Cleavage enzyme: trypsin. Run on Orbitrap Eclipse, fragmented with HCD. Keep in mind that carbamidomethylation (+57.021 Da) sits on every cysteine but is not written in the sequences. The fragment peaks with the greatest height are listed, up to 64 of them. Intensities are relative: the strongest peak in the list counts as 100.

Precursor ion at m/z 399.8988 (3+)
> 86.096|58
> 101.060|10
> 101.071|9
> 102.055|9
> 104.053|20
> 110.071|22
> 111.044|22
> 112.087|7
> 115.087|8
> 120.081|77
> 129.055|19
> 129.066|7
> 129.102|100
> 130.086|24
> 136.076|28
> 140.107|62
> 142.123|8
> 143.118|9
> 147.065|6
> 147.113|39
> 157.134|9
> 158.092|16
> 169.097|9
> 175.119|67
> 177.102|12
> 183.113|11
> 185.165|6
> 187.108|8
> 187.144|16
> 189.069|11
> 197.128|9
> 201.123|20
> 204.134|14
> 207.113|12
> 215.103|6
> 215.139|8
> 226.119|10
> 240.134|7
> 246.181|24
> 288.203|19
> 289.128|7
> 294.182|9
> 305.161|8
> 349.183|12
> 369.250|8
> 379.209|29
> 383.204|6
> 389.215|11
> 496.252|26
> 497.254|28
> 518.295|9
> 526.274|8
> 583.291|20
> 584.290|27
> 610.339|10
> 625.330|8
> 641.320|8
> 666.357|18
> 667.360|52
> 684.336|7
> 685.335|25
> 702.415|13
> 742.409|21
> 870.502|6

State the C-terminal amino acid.
Lysine, symbol K.

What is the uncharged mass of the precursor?
1196.675 Da, obtained as 3 × (m/z − 1.00728).

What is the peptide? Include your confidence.
VDLKGPQVDVK - secure

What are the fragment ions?
imm L/I = 86.096, imm Q = 101.071, y1-H2O = 129.102, y1-NH3 = 130.086, y1 = 147.113, a2 = 187.108, b2 = 215.103, y2 = 246.181, y7 = 742.409, y8 = 870.502

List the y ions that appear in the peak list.
y1, y2, y7 and y8.

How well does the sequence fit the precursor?
Calculated m/z: 399.8994; error: -1.6 ppm.